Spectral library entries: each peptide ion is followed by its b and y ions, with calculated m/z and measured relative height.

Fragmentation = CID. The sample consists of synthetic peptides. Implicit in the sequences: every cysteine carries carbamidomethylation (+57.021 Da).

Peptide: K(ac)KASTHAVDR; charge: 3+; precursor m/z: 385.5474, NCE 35
175.119	350	y_1
229.142	40	b_4++
230.629	30	y_4++
279.666	20	b_5++
290.146	300	y_2
299.208	430	b_2
348.195	629	b_6++
349.683	100	y_6++
370.245	290	b_3
383.714	20	b_7++
389.214	60	y_3
393.199	30	y_7++
428.717	450	y_8++
433.248	80	b_8++
457.277	80	b_4
460.251	999	y_4
490.762	470	b_9++
492.765	100	y_9++
558.325	70	b_5
597.310	60	y_5

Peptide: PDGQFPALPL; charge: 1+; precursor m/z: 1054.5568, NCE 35
398.167	20	b_4
510.329	130	y_5
545.235	70	b_5
657.397	40	y_6
713.325	60	b_7
826.409	999	b_8
842.477	130	y_8
923.462	50	b_9
957.504	20	y_9

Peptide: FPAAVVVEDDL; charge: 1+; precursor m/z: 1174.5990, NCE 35
387.203	30	b_4
486.271	210	b_5
491.198	10	y_4
585.340	609	b_6
590.267	30	y_5
684.408	430	b_7
689.335	80	y_6
788.404	50	y_7
813.451	410	b_8
859.441	30	y_8
928.477	559	b_9
930.478	60	y_9
1027.531	80	y_10
1043.504	999	b_10